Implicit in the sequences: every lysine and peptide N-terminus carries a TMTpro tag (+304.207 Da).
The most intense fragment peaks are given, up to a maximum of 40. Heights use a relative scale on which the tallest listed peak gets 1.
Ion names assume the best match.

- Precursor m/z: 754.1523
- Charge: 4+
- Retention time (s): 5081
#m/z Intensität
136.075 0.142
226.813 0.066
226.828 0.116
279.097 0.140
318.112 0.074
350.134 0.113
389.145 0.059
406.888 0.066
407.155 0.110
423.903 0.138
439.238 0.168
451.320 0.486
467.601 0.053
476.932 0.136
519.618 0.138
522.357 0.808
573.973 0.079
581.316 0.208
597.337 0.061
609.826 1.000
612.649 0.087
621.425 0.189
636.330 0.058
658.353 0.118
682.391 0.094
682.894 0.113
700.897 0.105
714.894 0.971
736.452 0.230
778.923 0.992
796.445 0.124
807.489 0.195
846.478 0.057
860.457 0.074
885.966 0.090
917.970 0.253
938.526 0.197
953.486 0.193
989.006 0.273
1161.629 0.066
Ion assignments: 451.32 = y1 | 522.36 = y2 | 621.43 = y3 | 736.45 = y4 | 807.49 = y5 | 938.53 = y6 | 1161.63 = b7 | 581.32 = b7++ | 609.83 = b8++ | 658.35 = b9++ | 714.89 = b10++ | 778.92 = b11++ | 860.46 = b12++ | 917.97 = b13++ | 953.49 = b14++ | 989.01 = b15++ | 279.10 = int YD | 318.11 = int MAD | 350.13 = int YDA | 407.16 = int QYD | 136.08 = immonium Y
Call: RPDLM(ox)IDGPLQYDAAVMADVAK
ID confidence: very high
Other possibilities: none close
Formula: C120[13C]14H219N29[15N]4O40S2
Explained intensity: 79%
Bond coverage: 15 of 21
Neutral mass: 3012.580 Da

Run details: The protein sample was treated with trypsin for digestion. The instrument was Orbitrap Fusion Lumos.